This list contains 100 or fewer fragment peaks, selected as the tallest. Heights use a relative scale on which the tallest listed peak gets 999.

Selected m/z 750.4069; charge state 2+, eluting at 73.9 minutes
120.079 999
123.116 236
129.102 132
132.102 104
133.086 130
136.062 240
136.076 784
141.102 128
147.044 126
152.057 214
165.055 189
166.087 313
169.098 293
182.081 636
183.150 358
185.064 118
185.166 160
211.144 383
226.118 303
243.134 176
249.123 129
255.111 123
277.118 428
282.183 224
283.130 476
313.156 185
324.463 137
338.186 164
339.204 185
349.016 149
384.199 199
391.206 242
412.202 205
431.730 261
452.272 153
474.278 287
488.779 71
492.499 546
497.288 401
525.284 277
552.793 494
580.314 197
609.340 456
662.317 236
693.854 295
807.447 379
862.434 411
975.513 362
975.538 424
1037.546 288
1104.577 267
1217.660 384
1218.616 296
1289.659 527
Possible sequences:
1) LPAGWILSHLETY: 99%
Modified residues: none
Monoisotopic mass: 1498.7820 Da
Matched intensity: 53%
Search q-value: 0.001
Species: Homo sapiens
Neutral mass: 1498.799 Da
Labelled peaks: 136.076 (immonium Y) | 182.081 (y_1) | 1289.659 (y_11) | 283.130 (y_2) | 609.340 (b_11++) | 975.538 (b_9) | 862.434 (y_7) | 497.288 (a_5) | 1217.660 (b_11) | 211.144 (b_2) | 975.513 (y_8) | 183.150 (a_2) | 226.118 (internal-PAG) | 1218.616 (y_10) | 693.854 (y_12++) | 169.098 (internal-PA) | 525.284 (b_5) | 662.317 (y_5) | 282.183 (b_3) | 412.202 (internal-PAGW) | 339.204 (b_4) | 243.134 (internal-LE) | 338.186 (internal-LSH) | 141.102 (internal-PA-CO)

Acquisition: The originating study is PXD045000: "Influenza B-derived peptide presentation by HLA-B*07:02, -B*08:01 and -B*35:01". The sample originates from Homo sapiens. Experimental condition: strain: C1R.B*35:01; material: B-lymphoblastoid cells; genotype: transfected with HLA-B*35:01; treatment: uninfected; extract: HLA class I peptides immunopurified with W6/32 antibody; fraction: pool 3. No protease was added before measurement. Measurements were performed with Q Exactive as the instrument.